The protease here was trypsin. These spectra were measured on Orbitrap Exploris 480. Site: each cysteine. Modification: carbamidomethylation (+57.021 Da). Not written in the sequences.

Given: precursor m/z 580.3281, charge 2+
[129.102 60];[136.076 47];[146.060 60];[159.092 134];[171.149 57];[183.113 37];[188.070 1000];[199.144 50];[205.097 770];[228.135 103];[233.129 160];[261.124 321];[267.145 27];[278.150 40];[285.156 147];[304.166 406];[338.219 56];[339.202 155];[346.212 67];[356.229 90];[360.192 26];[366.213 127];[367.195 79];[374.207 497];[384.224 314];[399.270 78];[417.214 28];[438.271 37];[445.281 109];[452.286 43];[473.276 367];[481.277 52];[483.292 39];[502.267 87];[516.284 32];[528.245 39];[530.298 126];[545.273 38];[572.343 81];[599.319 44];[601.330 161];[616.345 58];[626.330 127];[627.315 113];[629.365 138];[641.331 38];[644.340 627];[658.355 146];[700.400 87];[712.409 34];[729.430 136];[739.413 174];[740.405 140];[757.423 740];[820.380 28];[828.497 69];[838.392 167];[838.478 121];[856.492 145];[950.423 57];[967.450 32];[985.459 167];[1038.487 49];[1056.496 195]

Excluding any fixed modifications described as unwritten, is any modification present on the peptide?
No.

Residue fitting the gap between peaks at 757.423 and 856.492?
The distance between the peaks is 99.069, which fits the residue mass of valine (V), 99.068.

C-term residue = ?
Tryptophan [W].

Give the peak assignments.
| m/z | ion |
|---|---|
| 205.097 | y1 |
| 304.166 | y2 |
| 228.135 | b2 |
| 285.156 | b3 |
| 384.224 | b4 |
| 481.277 | b5 |
| 644.340 | b6 |
| 757.423 | b7 |
| 856.492 | b8 |
| 267.145 | b3-H2O |
| 366.213 | b4-H2O |
| 367.195 | b4-NH3 |
| 626.330 | b6-H2O |
| 627.315 | b6-NH3 |
| 739.413 | b7-H2O |
| 740.405 | b7-NH3 |
| 838.478 | b8-H2O |
| 356.229 | a4 |
| 616.345 | a6 |
| 729.430 | a7 |
| 828.497 | a8 |
| 171.149 | int VV-CO |
| 199.144 | int VV |
| 233.129 | int PY-CO |
| 261.124 | int PY |
| 360.192 | int VPY |
| 374.207 | int PYI |
| 417.214 | int GVPY |
| 473.276 | int VPYI |
| 572.343 | int PYIVV |
| 136.076 | imm Y |
| 159.092 | imm W |

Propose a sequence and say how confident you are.
QVGVPYIVVW
ID confidence: very strong, 99%

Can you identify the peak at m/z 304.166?
The peak at m/z 304.166 comes from y2, that is, the last 2 residues (VW), charge 1+.